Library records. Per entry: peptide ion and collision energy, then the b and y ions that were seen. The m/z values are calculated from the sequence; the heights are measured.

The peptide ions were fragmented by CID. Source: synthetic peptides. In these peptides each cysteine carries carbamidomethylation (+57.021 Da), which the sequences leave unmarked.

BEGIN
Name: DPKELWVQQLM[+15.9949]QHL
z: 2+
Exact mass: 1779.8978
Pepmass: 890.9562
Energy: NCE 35
   Product m/z     norm. int.            Ion
       544.255             20             y4
       657.339             20             y5
       769.388             40             b6
       784.916             30         y12 2+
       785.397             60             y6
       825.409             80         b13 2+
       833.443           1000         y13 2+
       868.456             40             b7
       913.456             20             y7
      1012.524             30             y8
      1198.604             30             y9
      1237.658             10            b10
      1311.688             10            y10
END

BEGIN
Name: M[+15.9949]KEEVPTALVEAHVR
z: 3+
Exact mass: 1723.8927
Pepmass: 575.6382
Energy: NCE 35
   Product m/z     norm. int.            Ion
       175.119             30             y1
       206.127             20          y3 2+
       241.645             30          y4 2+
       274.187             90             y2
       276.138             80             b2
       306.167             40          y5 2+
       355.701            150          y6 2+
       365.676             20          b6 2+
       405.180             70             b3
       411.246            230             y3
       412.243            130          y7 2+
       416.199             40          b7 2+
       447.761             60          y8 2+
       451.718            200          b8 2+
       482.283            450             y4
       498.285             20          y9 2+
       508.260            210          b9 2+
       534.223             70             b4
       546.812            350         y10 2+
       557.794            120         b10 2+
       596.346            100         y11 2+
       611.326           1000             y5
       622.316             70         b11 2+
       633.291            270             b5
       657.834             30         b12 2+
       660.867             80         y12 2+
       710.394            680             y6
       725.388            370         y13 2+
       726.364            160         b13 2+
       730.344             10             b6
       775.898            150         b14 2+
       789.436             60         y14 2+
       823.478            210             y7
       831.392             50             b7
       894.516             90             y8
       902.429            290             b8
       995.563             40             y9
      1015.513            160             b9
      1092.616             60            y10
      1114.581             20            b10
END

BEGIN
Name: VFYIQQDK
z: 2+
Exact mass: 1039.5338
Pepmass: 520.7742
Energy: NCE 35
   Product m/z     norm. int.            Ion
       247.144            240             b2
       262.140             20             y2
       390.198             40             y3
       397.706             60          y6 2+
       410.207            130             b3
       471.240             60          y7 2+
       631.341            170             y5
       651.350             30             b5
       779.409             20             b6
       794.404           1000             y6
       894.436             20             b7
       941.473             40             y7
END

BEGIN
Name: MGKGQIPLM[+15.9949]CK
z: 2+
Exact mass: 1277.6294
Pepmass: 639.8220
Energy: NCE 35
   Product m/z     norm. int.            Ion
       307.143             50             y2
       317.164             70             b3
       356.694             20          b7 2+
       374.186             40             b4
       454.179             60             y3
       502.244             90             b5
       545.791            200          y9 2+
       567.263             20             y4
       574.302            100         y10 2+
       615.328            750             b6
       664.316           1000             y5
       777.400            160             y6
       825.465             50             b8
       905.458             40             y7
       962.480            320             y8
       972.501             60             b9
      1132.531             20            b10
      1147.596             10            y10
END

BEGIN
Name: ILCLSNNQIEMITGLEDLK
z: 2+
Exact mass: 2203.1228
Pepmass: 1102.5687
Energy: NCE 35
   Product m/z     norm. int.            Ion
       375.224             69             y3
       387.206             69             b3
       500.290             42             b4
       504.266            167             y4
       587.322             42             b5
       617.350             83             y5
       631.339             42         y11 2+
       674.372            431             y6
       701.365             42             b6
       752.390             28         y13 2+
       775.420           1000             y7
       815.408             42             b7
       852.927             28         y15 2+
       888.504            375             y8
       909.469             83         y16 2+
       943.467             83             b8
       989.485            389         y17 2+
      1019.544            389             y9
      1046.027             42         y18 2+
      1056.551            194             b9
      1148.587            542            y10
      1185.593            139            b10
      1261.671            306            y11
      1316.634            139            b11
      1389.729            167            y12
      1429.718            292            b12
      1503.772            181            y13
      1530.766             97            b13
      1587.787             28            b14
      1617.815            153            y14
      1700.871            139            b15
      1704.847            222            y15
      1817.931             28            y16
      1829.914             56            b16
      1944.941             56            b17
END

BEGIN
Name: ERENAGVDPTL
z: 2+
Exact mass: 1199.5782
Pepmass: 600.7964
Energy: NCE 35
   Product m/z     norm. int.            Ion
       233.150             90             y2
       286.151             30             b2
       329.151             20          b6 2+
       330.202            660             y3
       415.194             20             b3
       436.199             20          b8 2+
       445.229            890             y4
       484.725             30          b9 2+
       529.237            100             b4
       535.249            560         b10 2+
       544.298            140             y5
       657.295             40             b6
       672.356             60             y7
       756.363           1000             b7
       786.399             20             y8
       871.390            960             b8
       915.442             30             y9
       968.443             30             b9
      1069.491             50            b10
END

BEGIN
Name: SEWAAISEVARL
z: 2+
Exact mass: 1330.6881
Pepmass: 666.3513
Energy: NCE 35
   Product m/z     norm. int.            Ion
       288.203             73             y2
       359.240             55             y3
       403.161             36             b3
       458.309             73             y4
       474.198             55             b4
       545.235            127             b5
       558.314            109         y10 2+
       587.351            164             y5
       600.804           1000         b11 2+
       622.835            109         y11 2+
       658.320             55             b6
       674.383            218             y6
       745.352             55             b7
       787.467            109             y7
       858.504             91             y8
       874.394             36             b8
       929.541             55             y9
       973.463             73             b9
      1044.500            109            b10
      1115.621             36            y10
      1200.601             36            b11
END

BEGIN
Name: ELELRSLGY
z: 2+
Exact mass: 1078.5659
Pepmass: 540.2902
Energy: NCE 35
   Product m/z     norm. int.            Ion
       182.081            449             y1
       239.103           1000             y2
       243.134            103             b2
       352.187             64             y3
       364.701             13          b6 2+
       372.177             77             b3
       419.227            128          y7 2+
       421.243             26          b7 2+
       439.219            256             y4
       449.753            372          b8 2+
       475.769             38          y8 2+
       485.261             38             b4
       595.320            372             y5
       641.362             51             b5
       708.404            308             y6
       728.394             26             b6
       837.446            231             y7
       841.478            282             b7
       898.499            295             b8
END

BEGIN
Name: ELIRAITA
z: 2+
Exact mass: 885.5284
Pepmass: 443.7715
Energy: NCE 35
   Product m/z     norm. int.            Ion
       191.103            194             y2
       243.134            258             b2
       322.708            290          y6 2+
       348.724            452          b6 2+
       356.218            194             b3
       399.248             97          b7 2+
       531.325           1000             y5
       644.409            484             y6
       696.440             65             b6
END

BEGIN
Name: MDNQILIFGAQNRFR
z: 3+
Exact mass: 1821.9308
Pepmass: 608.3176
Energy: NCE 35
   Product m/z     norm. int.            Ion
       247.075             60             b2
       322.187             10             y2
       361.118             30             b3
       396.217             20          y6 2+
       424.728             70          y7 2+
       489.176             90             b4
       498.262            170          y8 2+
       554.804            200          y9 2+
       592.331             70             y4
       611.346             90         y10 2+
       667.888            410         y11 2+
       715.344             20             b6
       731.917            270         y12 2+
       788.939            980         y13 2+
       824.917             20         b14 2+
       828.428             30             b7
       846.452           1000         y14 2+
       848.449            110             y7
END

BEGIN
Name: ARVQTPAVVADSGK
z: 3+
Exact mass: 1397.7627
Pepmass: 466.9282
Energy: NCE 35
   Product m/z     norm. int.            Ion
       204.134             10             y2
       228.146             20             b2
       278.664             90          b5 2+
       288.653            360          y6 2+
       291.166             50             y3
       327.214             70             b3
       338.187            410          y7 2+
       362.709            310          b7 2+
       406.193            240             y4
       412.243            880          b8 2+
       422.232            860          y9 2+
       455.272            600             b4
       461.777             30          b9 2+
       472.756             20         y10 2+
       477.230            860             y5
       497.296            290         b10 2+
       554.809             30         b11 2+
       556.320            360             b5
       576.299           1000             y6
       586.320             10         y12 2+
       598.325             20         b12 2+
       675.367            290             y7
       724.410            270             b7
       746.404            110             y8
       823.478            240             b8
       843.457             80             y9
END

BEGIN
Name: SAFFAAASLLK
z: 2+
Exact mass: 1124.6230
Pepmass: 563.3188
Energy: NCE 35
   Product m/z     norm. int.            Ion
       260.197             83             y2
       306.145            317             b3
       373.281            133             y3
       410.750             33          y8 2+
       453.213            350             b4
       460.313            650             y4
       484.284           1000          y9 2+
       519.803           1000         y10 2+
       524.250            483             b5
       531.350            550             y5
       595.287            200             b6
       602.387            633             y6
       666.325            350             b7
       673.424            767             y7
       753.357            117             b8
       820.493            833             y8
       866.441            100             b9
       967.561            533             y9
       979.525            383            b10
END